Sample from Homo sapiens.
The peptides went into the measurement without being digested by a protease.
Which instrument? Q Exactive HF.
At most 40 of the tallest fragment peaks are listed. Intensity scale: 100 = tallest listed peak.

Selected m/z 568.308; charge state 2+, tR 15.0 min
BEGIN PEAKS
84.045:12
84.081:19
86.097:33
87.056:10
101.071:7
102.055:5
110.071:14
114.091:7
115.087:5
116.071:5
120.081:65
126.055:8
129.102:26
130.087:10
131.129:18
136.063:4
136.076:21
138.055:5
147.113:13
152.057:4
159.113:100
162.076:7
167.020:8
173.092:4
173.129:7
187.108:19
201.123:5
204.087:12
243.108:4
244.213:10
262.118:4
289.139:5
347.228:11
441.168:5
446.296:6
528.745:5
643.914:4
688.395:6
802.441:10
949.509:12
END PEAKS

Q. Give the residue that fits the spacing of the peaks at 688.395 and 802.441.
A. The distance between the peaks is 114.046, which fits the residue mass of asparagine (N), 114.043.

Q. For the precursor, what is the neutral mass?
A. (m/z − 1.00728) × 2 = 1134.601 Da.

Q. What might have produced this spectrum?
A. SVFNNQVSLK
Assignment confidence: 99%
Could also be: none close

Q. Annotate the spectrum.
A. Imm-Q-NH3 = 84.045; Imm-K-NH3 = 84.081; Imm-L/I = 86.097; Imm-N = 87.056; Imm-Q = 101.071; Imm-F = 120.081; y1-H2O = 129.102; y1-NH3 = 130.087; y1 = 147.113; a2 = 159.113; internal-SL-CO = 173.129; b2 = 187.108; internal-SL = 201.123; internal-NQ = 243.108; internal-FN = 262.118; y3 = 347.228; y4 = 446.296; y6 = 688.395; y7 = 802.441; y8 = 949.509

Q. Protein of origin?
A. Toll-like receptor 3 (TLR3, O15455), residues 604 to 613.

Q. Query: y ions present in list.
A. y1, y3, y4, y6, y7 and y8.